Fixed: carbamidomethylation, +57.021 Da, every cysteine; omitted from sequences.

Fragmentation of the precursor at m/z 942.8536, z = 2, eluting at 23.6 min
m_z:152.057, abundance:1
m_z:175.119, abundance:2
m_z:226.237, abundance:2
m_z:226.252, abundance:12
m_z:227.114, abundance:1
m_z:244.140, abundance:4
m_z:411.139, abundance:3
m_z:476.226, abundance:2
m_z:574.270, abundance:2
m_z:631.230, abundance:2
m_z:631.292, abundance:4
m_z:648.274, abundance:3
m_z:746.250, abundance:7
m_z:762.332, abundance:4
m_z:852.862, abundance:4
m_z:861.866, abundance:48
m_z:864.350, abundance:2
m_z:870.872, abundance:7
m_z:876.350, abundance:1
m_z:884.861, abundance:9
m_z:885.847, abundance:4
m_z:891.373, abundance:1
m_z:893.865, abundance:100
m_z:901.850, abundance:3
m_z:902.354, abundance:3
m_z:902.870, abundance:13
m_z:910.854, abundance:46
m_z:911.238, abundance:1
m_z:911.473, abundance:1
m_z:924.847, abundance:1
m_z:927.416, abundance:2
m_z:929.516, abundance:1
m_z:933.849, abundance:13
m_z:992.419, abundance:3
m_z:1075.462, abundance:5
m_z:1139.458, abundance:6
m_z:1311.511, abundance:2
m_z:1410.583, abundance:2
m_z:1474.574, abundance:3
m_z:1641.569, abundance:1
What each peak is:
* 175.119 = y1
* 574.270 = y8
* 631.292 = y9
* 762.332 = y10
* 891.373 = y11
* 992.419 = y12
* 1139.458 = y13
* 1311.511 = y15
* 1474.574 = y16
* 1641.569 = y17
* 244.140 = b2
* 411.139 = b3
* 631.230 = b5
* 746.250 = b6
* 1075.462 = y13-CH4SO
* 227.114 = b2-NH3
* 476.226 = b4-H3PO4
* 648.274 = b6-H3PO4
* 893.865 = parent-H3PO4^2+
* 910.854 = parent-CH4SO^2+
* 933.849 = parent-H2O^2+
Peptide call: SRS(+79.97)YGDM(+15.99)TEMGGGGGGGGR, firm
Mods: phosphorylation on S3 and oxidation on M7
Calculated monoisotopic mass: 1883.6928 Da
Share of listed intensity explained: 64%
Backbone bonds with an ion: 11 of 18
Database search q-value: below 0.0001

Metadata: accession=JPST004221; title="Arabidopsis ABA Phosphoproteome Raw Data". The sample material stems from Arabidopsis thaliana. Sample conditions: strain: Col-0; genotype: wild type; material: shoot; treatment: abscisic acid (ABA); dose: 50 µM; time: 90 min; extract: phosphopeptide enrichment (HAMMOC). Digest: trypsin. Recorded with HCD fragmentation (instrument: Q Exactive).